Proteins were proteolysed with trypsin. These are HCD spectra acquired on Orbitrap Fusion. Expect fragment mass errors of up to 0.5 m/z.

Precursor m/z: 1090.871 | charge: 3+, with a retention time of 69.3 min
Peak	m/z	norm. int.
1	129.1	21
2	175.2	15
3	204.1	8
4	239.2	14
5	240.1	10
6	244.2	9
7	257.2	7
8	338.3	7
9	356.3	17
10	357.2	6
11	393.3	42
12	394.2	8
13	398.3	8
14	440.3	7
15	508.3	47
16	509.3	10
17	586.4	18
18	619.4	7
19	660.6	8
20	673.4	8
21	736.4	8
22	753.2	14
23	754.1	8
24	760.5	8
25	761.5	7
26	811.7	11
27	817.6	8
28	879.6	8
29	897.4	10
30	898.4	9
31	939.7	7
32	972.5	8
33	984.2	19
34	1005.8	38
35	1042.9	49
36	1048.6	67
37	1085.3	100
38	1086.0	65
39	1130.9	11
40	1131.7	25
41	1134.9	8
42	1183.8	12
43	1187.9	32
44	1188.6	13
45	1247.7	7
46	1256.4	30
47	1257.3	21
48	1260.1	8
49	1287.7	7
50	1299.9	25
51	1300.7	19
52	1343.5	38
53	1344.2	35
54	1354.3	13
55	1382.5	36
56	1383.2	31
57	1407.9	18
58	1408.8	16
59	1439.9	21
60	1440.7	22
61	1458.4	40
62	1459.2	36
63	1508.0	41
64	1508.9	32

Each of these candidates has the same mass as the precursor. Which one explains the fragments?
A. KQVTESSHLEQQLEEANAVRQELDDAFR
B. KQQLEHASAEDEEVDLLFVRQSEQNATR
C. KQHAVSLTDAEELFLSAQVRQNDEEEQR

Answer: A (KQVTESSHLEQQLEEANAVRQELDDAFR). b and y ions matched to peaks: 25 for A, 6 for B and 6 for C.

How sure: 0.99
Fragment matches:
y1: 175.2
y3: 393.3
y4: 508.3
y6: 736.4
y11++: 660.6
y13++: 753.2
y14++: 817.6
y20++: 1187.9
y21++: 1256.4
y22++: 1299.9
y23++: 1343.5
y24++: 1407.9
y25++: 1458.4
y25+++: 972.5
y26++: 1508.0
y26+++: 1005.8
y27+++: 1048.6
b2: 257.2
b2++: 129.1
b3: 356.3
b5: 586.4
b6: 673.4
b7: 760.5
b8: 897.4
b24++: 1382.5
b25++: 1439.9
b26+++: 984.2
b2-H2O: 239.2
b3-H2O: 338.3
b8-H2O: 879.6
b20-H2O++ or y19++: 1130.9
precursor-H2O+++: 1085.3
y3 isotope: 394.2
y4 isotope: 509.3